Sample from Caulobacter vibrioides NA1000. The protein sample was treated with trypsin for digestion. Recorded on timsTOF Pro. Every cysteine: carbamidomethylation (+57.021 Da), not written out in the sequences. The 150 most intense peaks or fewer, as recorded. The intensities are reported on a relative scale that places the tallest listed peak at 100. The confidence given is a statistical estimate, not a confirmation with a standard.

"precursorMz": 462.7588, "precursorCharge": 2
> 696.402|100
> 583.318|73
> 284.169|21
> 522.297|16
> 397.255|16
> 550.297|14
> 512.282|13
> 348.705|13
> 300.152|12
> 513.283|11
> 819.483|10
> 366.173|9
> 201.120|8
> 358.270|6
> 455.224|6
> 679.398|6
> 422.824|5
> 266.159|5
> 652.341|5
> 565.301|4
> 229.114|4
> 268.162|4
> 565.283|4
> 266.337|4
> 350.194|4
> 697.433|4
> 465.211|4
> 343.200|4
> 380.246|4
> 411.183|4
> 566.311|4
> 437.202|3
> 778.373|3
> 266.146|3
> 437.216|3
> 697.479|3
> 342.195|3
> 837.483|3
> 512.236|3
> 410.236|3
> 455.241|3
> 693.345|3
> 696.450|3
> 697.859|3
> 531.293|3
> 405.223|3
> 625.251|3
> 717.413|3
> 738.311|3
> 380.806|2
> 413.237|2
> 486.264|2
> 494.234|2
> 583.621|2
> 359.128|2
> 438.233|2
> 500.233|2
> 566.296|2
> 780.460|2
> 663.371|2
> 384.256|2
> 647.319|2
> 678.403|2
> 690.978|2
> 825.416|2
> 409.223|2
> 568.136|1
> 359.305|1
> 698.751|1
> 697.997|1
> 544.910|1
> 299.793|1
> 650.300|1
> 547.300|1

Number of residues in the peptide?
Residue count: 8.

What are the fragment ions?
201.120,a2
229.114,b2
266.159,y2-H2O
284.169,y2
300.152,internal LAD
348.705,y6++
366.173,internal DIH
397.255,y3
413.237,b4
437.216,internal ADIH
512.282,y4
565.301,y5-H2O
566.296,y5-NH3
583.318,y5
696.402,y6

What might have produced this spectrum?
DILADIHK
Estimated probability: 99%

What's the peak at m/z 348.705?
m/z 348.705 is labelled y6++, which refers to the last 6 residues (LADIHK), charge 2+.

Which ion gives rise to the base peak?
m/z: 696.402 | Ion: y6 | Description: the last 6 residues (LADIHK), charge 1+

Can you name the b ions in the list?
b2 and b4.